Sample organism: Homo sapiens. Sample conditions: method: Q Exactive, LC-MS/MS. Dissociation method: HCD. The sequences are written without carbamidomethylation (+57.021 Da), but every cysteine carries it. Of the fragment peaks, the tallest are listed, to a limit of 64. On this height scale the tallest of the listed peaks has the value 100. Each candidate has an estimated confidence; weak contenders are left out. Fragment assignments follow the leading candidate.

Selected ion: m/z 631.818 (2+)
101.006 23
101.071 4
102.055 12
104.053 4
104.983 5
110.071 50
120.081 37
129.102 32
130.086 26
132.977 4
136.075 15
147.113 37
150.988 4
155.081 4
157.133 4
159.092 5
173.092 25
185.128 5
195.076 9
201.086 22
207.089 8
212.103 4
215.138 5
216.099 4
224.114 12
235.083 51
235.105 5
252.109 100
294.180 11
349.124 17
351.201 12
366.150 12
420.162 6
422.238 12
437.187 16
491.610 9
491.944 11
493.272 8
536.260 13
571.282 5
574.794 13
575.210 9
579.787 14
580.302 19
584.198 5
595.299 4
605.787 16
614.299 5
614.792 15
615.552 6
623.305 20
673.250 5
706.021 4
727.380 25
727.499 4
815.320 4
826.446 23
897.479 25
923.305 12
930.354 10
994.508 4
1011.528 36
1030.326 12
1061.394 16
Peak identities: {"110.071": "Imm-H", "120.081": "Imm-F", "129.102": "y1-H2O", "130.086": "y1-NH3", "147.113": "y1", "224.114": "a2", "235.083": "b2-NH3", "235.105": "int FS", "252.109": "b2", "294.180": "y2", "349.124": "b3-NH3", "351.201": "y3", "366.150": "b3", "420.162": "b4-NH3", "422.238": "y4", "437.187": "b4", "493.272": "y5", "536.260": "b5", "574.794": "y11^2", "580.302": "y6", "623.305": "prec-NH3^2", "727.380": "y7", "826.446": "y8", "897.479": "y9", "994.508": "y10-NH3", "1011.528": "y10"}
Proposed peptide: NHNAVFSAAGFK
Confidence: near certain, 99%
Modified residues: none; Calculated monoisotopic mass: 1261.6204 Da; Matched intensity: 65%; Backbone bonds with an ion: 11 of 11; Neutral mass: 1261.621 Da